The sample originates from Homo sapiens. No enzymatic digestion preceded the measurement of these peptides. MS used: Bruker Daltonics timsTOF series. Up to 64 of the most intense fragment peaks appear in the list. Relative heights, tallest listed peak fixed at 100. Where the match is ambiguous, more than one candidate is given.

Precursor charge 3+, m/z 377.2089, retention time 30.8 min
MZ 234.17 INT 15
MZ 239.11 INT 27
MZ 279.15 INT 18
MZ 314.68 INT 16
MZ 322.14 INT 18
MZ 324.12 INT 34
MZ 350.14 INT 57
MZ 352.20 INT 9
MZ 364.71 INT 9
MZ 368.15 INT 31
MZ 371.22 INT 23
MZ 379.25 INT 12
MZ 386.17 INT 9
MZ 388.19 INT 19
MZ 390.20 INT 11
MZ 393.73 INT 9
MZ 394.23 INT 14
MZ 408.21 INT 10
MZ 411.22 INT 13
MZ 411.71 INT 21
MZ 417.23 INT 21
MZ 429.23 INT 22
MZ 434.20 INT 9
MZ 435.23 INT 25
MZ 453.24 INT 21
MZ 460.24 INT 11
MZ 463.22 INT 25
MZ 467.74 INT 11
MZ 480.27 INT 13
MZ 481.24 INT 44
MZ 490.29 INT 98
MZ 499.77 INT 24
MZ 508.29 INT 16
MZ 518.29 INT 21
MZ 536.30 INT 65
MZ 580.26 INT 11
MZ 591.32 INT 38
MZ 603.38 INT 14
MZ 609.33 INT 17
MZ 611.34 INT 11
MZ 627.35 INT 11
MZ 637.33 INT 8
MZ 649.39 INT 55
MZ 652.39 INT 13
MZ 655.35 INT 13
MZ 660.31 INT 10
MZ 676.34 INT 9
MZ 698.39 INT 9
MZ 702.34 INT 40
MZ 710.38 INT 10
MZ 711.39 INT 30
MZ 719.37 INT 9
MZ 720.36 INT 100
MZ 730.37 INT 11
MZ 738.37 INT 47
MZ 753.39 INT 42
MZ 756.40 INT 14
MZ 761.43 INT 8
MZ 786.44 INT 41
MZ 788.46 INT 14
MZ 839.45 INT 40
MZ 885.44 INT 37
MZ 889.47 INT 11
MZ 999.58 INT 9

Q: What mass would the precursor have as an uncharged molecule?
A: 1128.605 Da, where the mass equals 3 times (m/z − 1.00728).

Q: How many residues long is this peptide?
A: Peptide length = 9 residues.

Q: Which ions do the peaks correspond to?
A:
- 408.21: y3
- 536.30: y4
- 649.39: y5
- 786.44: y6
- 393.73: y6++
- 481.24: b4
- 499.77: b8++
- 390.20: y3-H2O
- 518.29: y4-H2O
- 463.22: b4-H2O
- 417.23: b7-H2O++
- 453.24: a4
- 350.14: int(ETH-H2O)
- 352.20: int(THL)
- 368.15: int(ETH)
- 371.22: int(LKE)
- 379.25: int(HLK)
- 508.29: int(HLKE)

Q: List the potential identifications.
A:
1) IETHLKEFL, 0.99

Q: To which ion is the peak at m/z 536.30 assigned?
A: m/z 536.30 is identified as y4, representing the last 4 residues (KEFL), charge 1+.

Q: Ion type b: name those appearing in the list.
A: b4 and b8.

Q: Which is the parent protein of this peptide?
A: Nck-associated protein 1-like (NCKAP1L, P55160), residues 1052 to 1060.